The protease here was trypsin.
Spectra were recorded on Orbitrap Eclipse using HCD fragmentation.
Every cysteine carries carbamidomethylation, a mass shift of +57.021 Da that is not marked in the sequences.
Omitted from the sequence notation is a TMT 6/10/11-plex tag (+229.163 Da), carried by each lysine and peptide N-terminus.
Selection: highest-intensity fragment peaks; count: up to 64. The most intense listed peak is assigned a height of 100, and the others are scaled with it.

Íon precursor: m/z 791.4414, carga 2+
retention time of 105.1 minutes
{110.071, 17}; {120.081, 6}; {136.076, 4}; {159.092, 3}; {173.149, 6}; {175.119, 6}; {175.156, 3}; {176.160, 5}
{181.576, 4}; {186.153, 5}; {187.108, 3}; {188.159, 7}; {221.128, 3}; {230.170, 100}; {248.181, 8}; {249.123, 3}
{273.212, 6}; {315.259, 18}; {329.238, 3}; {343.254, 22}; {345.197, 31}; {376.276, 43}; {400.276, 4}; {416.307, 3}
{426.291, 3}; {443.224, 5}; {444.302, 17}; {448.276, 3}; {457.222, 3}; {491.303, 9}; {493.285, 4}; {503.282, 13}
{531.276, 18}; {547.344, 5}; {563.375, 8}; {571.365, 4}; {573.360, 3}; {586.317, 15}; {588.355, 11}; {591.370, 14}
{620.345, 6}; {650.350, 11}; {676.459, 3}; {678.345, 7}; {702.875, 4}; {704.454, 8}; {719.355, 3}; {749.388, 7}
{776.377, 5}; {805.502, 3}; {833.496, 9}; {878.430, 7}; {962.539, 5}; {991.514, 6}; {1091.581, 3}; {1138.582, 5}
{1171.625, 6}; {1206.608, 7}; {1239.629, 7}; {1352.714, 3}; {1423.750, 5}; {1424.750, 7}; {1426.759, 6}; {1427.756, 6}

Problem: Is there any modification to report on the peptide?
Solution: No, there is none to report.

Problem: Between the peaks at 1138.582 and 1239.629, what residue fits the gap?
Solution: With a residue mass of 101.048, threonine (T) matches the gap of 101.047.

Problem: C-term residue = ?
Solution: Lysine, written K.

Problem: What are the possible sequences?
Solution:
  LTFLEEEDK 99%

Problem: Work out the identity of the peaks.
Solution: 376.276 (y1), 491.303 (y2), 620.345 (y3), 749.388 (y4), 878.430 (y5), 991.514 (y6), 1138.582 (y7), 1239.629 (y8), 343.254 (b1), 444.302 (b2), 591.370 (b3), 704.454 (b4), 833.496 (b5), 962.539 (b6), 1091.581 (b7), 1206.608 (b8), 426.291 (b2-H2O), 573.360 (b3-H2O), 315.259 (a1), 416.307 (a2), 563.375 (a3), 676.459 (a4), 805.502 (a5), 120.081 (Imm-F), 230.170 (whole tag)

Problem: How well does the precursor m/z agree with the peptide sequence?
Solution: The m/z calculates to 791.4424, so the error is -1.3 ppm.

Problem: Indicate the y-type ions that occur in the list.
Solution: y1, y2, y3, y4, y5, y6, y7 and y8.

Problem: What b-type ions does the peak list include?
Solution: b1, b2, b3, b4, b5, b6, b7 and b8.

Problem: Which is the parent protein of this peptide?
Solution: Dipeptidyl peptidase 3 (Dpp3, Q99KK7), residues 424 to 432; the same sequence is also encoded elsewhere (other genes: 1).